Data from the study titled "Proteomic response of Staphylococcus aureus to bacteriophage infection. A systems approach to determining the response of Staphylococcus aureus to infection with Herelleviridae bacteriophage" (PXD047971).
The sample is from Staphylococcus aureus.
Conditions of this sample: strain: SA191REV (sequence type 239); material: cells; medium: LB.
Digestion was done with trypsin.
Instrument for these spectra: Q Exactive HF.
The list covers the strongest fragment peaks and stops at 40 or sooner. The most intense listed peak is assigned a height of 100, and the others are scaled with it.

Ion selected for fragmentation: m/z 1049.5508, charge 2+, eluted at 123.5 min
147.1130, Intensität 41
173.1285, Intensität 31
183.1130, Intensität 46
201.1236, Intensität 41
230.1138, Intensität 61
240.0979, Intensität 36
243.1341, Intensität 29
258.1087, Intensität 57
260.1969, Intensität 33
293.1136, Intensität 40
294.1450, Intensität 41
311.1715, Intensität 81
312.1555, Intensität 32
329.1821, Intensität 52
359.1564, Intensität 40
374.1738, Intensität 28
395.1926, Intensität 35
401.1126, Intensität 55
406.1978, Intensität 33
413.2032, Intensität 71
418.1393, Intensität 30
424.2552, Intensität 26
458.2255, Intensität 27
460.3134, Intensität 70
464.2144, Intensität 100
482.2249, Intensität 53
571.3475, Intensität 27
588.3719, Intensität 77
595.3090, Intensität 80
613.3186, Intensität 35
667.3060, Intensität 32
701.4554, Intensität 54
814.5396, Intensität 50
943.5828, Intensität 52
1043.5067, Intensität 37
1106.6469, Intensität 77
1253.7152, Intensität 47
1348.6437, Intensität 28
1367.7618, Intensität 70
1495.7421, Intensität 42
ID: VTQEC[+57.0215]LNFYELIQSLIK (0.99)
Molecular formula: C95H152N22O29S
Calculated monoisotopic mass: 2097.0816 Da
Backbone bonds with an ion: 13 of 16
Source protein: ATP-dependent DNA helicase PcrA (pcrA, P64318)
Precursor neutral mass: 2097.087 Da
Order not fixed by the main ion series: V1-T2, C5-L6, S14-L15
Interpreted peaks: 147.1130 is y1+ | 173.1285 is a2+ | 183.1130 is b2-H2O+ | 201.1236 is b2+ | 230.1138 is internal TQ | 240.0979 is internal QE-H2O | 243.1341 is internal EL | 258.1087 is internal QE | 260.1969 is y2+ | 293.1136 is internal YE | 311.1715 is b3-H2O+ | 312.1555 is b3-NH3+ | 329.1821 is b3+ | 359.1564 is internal TQE | 406.1978 is internal YEL | 418.1393 is internal QEC[+57.0215] | 458.2255 is b4+ | 460.3134 is y4+ | 571.3475 is y5-NH3+ | 588.3719 is y5+ | 701.4554 is y6+ | 814.5396 is y7+ | 943.5828 is y8+ | 1106.6469 is y9+ | 1253.7152 is y10+ | 1367.7618 is y11+